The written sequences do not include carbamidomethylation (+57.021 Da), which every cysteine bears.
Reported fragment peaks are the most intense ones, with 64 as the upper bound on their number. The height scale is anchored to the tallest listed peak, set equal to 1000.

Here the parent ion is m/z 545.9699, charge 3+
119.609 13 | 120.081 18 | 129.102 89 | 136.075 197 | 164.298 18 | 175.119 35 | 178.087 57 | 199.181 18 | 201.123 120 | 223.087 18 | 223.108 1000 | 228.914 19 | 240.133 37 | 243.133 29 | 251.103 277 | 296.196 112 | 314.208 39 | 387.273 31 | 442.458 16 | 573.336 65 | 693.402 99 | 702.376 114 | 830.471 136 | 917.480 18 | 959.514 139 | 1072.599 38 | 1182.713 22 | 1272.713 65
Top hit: SYLSLLEKEGELVR
Conf.: 99%
Modifications: none
Share of listed intensity explained: 88%
Protein match: Anhydromevalonate phosphate decarboxylase (NVIE_013060, A0A060HPR1)
Residues: 12-25
Species: Nitrososphaera viennensis
Neutral mass: 1634.888 Da
Matched peaks:
119.609 13 unassigned | 120.081 18 unassigned | 129.102 89 unassigned | 136.075 197 immonium Y | 164.298 18 unassigned | 175.119 35 y1 | 178.087 57 unassigned | 199.181 18 unassigned | 201.123 120 LS internal | 223.087 18 unassigned | 223.108 1000 a2 | 228.914 19 unassigned | 240.133 37 unassigned | 243.133 29 LE internal | 251.103 277 b2 | 296.196 112 LSL-H2O internal | 314.208 39 LSL internal | 387.273 31 y3 | 442.458 16 unassigned | 573.336 65 y5 | 693.402 99 y12^2+ | 702.376 114 y6 | 830.471 136 y7 | 917.480 18 unassigned | 959.514 139 y8 | 1072.599 38 y9 | 1182.713 22 unassigned | 1272.713 65 y11

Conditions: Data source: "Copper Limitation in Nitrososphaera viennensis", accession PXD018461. Organism: Nitrososphaera viennensis EN76. The sample: strain: EN76; material: cells; treatment: copper limitation (TETA chelator); time: 13 days; extract: TRIzol protein extract. Digest: trypsin. Which instrument? Q Exactive Plus. These are deconvoluted peaks, so an ion of higher charge, the precursor included, can appear at its 1+ m/z.